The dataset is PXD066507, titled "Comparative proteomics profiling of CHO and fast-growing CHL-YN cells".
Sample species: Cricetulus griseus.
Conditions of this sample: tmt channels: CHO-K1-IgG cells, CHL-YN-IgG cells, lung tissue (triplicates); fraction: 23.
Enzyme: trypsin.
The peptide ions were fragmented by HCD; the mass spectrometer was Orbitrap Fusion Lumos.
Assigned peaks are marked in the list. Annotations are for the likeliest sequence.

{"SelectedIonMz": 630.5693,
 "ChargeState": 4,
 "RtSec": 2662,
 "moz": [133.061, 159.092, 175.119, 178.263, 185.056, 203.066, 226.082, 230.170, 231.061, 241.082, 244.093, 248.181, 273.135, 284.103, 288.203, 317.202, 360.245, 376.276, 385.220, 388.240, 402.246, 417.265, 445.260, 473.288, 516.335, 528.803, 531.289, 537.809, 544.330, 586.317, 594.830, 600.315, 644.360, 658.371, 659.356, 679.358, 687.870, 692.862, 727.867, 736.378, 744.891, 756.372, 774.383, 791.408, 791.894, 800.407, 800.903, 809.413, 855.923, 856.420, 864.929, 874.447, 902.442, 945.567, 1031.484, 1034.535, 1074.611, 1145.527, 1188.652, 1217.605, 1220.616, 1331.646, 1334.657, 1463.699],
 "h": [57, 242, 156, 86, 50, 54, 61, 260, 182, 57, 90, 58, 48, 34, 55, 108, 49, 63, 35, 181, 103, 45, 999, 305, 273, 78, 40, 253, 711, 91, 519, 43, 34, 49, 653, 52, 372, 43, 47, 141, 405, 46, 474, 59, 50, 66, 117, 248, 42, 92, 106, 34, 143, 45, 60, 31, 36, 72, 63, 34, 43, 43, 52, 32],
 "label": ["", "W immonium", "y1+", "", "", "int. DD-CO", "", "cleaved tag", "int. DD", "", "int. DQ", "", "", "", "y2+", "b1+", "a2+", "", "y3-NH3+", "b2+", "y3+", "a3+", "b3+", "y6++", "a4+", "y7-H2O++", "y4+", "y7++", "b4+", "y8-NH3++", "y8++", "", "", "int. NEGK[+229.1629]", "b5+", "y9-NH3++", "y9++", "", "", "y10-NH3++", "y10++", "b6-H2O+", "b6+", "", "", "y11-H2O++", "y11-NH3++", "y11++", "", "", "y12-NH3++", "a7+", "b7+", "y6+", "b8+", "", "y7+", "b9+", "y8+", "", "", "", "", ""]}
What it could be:
- [+229.1629]-SAGVDDQENWNEGK[+229.1629]ENIR, high
Mass error: +1.1 ppm
Share of listed intensity explained: 87%
Precursor neutral mass: 2518.248 Da
Order not shown by the fragments: G13-K14